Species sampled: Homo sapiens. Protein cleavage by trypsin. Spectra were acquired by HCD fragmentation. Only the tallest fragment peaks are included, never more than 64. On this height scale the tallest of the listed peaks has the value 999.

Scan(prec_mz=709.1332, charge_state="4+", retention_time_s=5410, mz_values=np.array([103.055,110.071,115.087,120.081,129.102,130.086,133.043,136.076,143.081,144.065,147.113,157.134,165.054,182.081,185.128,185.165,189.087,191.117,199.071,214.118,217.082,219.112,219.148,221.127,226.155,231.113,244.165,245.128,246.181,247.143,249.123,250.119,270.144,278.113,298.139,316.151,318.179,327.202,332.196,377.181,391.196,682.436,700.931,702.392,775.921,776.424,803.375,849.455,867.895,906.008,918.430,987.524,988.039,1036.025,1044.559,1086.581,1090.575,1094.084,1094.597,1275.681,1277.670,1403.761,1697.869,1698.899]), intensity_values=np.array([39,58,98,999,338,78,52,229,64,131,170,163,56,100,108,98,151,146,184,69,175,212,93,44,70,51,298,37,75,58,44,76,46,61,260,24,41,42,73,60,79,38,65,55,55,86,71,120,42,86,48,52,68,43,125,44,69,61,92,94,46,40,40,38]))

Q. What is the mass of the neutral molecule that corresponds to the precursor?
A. The calculation (m/z − 1.00728) × 4 returns 2832.504 Da.

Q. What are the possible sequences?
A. DTVFALVNYIFFKGKWERPFEVK
Conf.: 99%

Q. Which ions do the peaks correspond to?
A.
120.081: Imm-F
129.102: y1-H2O
130.086: y1-NH3
136.076: Imm-Y
147.113: y1
157.134: int. AL-CO
185.128: int. AL
189.087: a2
191.117: int. FA-CO
199.071: b2-H2O
214.118: int. VN
217.082: b2
219.112: int. FA
219.148: int. VF-CO
245.128: int. PF
246.181: y2
247.143: int. VF
250.119: int. NY-CO
278.113: int. NY
298.139: b3-H2O
316.151: b3
318.179: int. VFA
327.202: int. LVN
332.196: int. FAL
377.181: int. VNY
391.196: int. NYI
702.392: y11++
775.921: y12++
776.424: y12++ isotope
849.455: y13++
906.008: y14++
987.524: y15++
1036.025: y16-NH3++
1044.559: y16++
1090.575: y8
1094.084: y17++
1275.681: y10
1403.761: y11

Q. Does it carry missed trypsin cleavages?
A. Yes: after K13 and K15 (2 in all).